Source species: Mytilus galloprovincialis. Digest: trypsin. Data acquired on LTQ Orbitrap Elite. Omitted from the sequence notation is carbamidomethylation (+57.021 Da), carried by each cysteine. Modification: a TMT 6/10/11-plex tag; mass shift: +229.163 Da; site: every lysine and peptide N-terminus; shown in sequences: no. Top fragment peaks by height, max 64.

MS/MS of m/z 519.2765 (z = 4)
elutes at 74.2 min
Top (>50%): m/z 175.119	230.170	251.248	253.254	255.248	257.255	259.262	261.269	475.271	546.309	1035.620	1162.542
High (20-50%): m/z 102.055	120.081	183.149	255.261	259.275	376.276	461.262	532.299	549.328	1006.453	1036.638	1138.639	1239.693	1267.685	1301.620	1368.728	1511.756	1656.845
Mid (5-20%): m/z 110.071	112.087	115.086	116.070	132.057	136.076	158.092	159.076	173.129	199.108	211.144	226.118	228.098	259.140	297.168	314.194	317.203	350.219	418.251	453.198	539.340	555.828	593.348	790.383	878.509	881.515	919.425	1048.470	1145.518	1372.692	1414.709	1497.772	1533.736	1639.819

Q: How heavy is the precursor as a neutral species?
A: 2073.077 Da, where the mass equals 4 times (m/z − 1.00728).

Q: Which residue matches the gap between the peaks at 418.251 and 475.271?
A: A gap of 57.020 fits glycine (G), residue mass 57.021.

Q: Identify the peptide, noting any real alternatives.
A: STGAPIRPEEEEAFRR
Estimated confidence: 99%

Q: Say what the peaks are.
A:
175.119,y1
549.328,y4
1162.542,y9
1656.845,y14
317.203,b1
418.251,b2
475.271,b3
546.309,b4
1138.639,b9
1267.685,b10
158.092,y1-NH3
314.194,y2-NH3
461.262,y3-NH3
532.299,y4-NH3
790.383,y6-NH3
919.425,y7-NH3
1048.470,y8-NH3
1145.518,y9-NH3
1301.620,y10-NH3
1414.709,y11-NH3
1511.756,y12-NH3
1639.819,y14-NH3
1239.693,a10
226.118,int(GAP)
102.055,immonium E
112.087,immonium R-NH3
120.081,immonium F
230.170,whole tag

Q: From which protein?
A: DNA replication licensing factor MCM5 (MGAL_10B062031, A0A8B6FY22), residues 226 to 241.

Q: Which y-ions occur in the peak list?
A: y1, y4, y9 and y14.

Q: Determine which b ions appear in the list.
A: b1, b2, b3, b4, b9 and b10.

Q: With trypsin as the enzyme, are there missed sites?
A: 1, C-terminal to R15.